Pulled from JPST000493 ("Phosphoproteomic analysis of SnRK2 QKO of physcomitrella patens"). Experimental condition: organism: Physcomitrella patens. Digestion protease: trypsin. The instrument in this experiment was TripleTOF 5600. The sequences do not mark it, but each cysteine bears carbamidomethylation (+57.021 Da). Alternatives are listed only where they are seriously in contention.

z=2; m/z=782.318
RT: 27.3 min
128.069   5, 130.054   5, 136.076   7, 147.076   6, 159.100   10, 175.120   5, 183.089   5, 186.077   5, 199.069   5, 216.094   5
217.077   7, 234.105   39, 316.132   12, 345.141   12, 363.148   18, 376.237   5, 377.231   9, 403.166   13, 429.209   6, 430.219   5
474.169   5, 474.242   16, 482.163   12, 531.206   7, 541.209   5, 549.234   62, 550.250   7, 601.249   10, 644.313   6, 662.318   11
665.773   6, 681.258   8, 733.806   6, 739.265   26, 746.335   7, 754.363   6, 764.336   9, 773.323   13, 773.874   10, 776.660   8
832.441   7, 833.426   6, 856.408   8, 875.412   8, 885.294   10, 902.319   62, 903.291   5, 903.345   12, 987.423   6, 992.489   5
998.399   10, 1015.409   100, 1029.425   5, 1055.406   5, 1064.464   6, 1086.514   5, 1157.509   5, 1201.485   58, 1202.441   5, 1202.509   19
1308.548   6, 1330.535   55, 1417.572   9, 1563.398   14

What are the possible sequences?
HNDDEQYIWESQ [very strong, 99%]

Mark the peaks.
147.076 y1 +Q; 234.105 y2 +S; 363.148 y3 +E; 549.234 y4 +W; 662.318 y5 +I; 482.163 b4; 739.265 b6 +EQ; 902.319 b7 +Y; 1015.409 b8 +I; 1201.485 b9 +W; 601.249 b9^2; 1330.535 b10 +E; 665.773 b10^2; 1417.572 b11 +S; 345.141 y3-18; 644.313 y5-18; 1064.464 y8-18; 885.294 b7-17; 998.399 b8-17; 987.423 a8; 773.323 p-18^2; 316.132 internal WE; 136.076 imm Y

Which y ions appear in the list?
y1, y2, y3, y4 and y5.

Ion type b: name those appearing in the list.
b4, b6, b7, b8, b9, b10 and b11.

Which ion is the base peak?
The signal at m/z 1015.409 is annotated b8: the first 8 residues (HNDDEQYI), charge 1+.

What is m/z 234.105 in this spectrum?
Assignment for m/z 234.105: y2, i.e. the last 2 residues (SQ), charge 1+.